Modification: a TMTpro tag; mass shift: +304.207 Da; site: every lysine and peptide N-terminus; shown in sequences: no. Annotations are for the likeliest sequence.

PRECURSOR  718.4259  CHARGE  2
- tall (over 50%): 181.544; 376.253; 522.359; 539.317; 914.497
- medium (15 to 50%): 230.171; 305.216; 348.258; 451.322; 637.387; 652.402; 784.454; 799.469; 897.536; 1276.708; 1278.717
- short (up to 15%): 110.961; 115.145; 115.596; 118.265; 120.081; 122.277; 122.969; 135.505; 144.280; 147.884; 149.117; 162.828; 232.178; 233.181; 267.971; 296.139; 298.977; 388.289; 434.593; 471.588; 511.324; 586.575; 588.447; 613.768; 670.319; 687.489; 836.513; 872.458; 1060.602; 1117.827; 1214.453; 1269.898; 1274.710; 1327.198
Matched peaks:
ion	m/z
immonium F	120.081
tag ion	305.216
a1	348.258
b1	376.253
y1	451.322
a2	511.324
y2	522.359
b2	539.317
y3	637.387
b3	652.402
y4	784.454
b4	799.469
y5	897.536
b5	914.497
y6	1060.602
Rank 1: AYIFDAK (confidence 0.99)
Calculated monoisotopic mass: 1434.8368 Da
Matched intensity: 58%
Cleavages seen: 6 of 6
Source protein: Rabenosyn-5 (Rbsn, Q80Y56)
Protein positions: 747-753
Precursor neutral mass: 1434.837 Da
Order not fixed by the main ion series: none

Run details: Sample: Mus musculus. Conditions of this sample: strain: Ts65Dn x B6C3F1 offspring; material: cerebral cortex synaptic fraction; extract: Triton-insoluble synaptic fraction. Proteins were subjected to digestion with trypsin. The spectra were recorded on Orbitrap Fusion.